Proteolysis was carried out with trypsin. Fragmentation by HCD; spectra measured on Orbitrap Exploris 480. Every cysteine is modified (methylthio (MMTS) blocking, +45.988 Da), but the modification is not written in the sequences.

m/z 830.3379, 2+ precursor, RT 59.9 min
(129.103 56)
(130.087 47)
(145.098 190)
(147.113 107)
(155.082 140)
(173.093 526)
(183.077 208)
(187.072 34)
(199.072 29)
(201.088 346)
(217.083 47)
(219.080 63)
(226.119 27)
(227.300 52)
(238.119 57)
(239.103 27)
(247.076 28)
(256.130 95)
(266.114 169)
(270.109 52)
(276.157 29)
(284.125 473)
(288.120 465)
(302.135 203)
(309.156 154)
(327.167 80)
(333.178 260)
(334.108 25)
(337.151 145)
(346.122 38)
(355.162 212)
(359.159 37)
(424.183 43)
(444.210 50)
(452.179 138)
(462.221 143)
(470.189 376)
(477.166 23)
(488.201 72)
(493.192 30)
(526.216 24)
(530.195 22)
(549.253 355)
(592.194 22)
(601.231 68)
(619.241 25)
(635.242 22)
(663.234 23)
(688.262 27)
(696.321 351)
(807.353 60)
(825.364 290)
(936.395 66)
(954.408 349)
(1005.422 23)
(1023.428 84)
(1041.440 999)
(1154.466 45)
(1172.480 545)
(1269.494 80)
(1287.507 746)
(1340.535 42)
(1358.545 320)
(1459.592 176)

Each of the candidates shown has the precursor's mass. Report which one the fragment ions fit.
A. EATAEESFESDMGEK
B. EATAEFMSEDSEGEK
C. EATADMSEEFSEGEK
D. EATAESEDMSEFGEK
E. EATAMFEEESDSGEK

Chosen: C (EATADMSEEFSEGEK). Number of matched b and y ions: 8 for A, 10 for B, 17 for C, 9 for D and 8 for E.

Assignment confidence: high
Identified fragments: 129.103 y1-H2O | 130.087 y1-NH3 | 147.113 y1 | 173.093 a2 | 183.077 b2-H2O | 187.072 int. AD | 199.072 int. SE-H2O | 201.088 b2 | 217.083 int. SE | 219.080 int. MS | 247.076 int. DM | 270.109 int. TAD-H2O | 276.157 y2 | 284.125 b3-H2O | 288.120 int. TAD | 302.135 b3 | 333.178 y3 | 334.108 int. DMS | 355.162 b4-H2O | 359.159 int. ATAD | 444.210 y4-H2O | 462.221 y4 | 470.189 b5-H2O | 477.166 int. MSEE | 488.201 b5 | 493.192 int. SEEF | 549.253 y5 | 601.231 b6-H2O | 619.241 b6 | 688.262 b7-H2O | 696.321 y6 | 807.353 y7-H2O | 825.364 y7 | 936.395 y8-H2O | 954.408 y8 | 1023.428 y9-H2O | 1041.440 y9 | 1154.466 y10-H2O | 1172.480 y10 | 1269.494 y11-H2O | 1287.507 y11 | 1340.535 y12-H2O | 1358.545 y12 | 1459.592 y13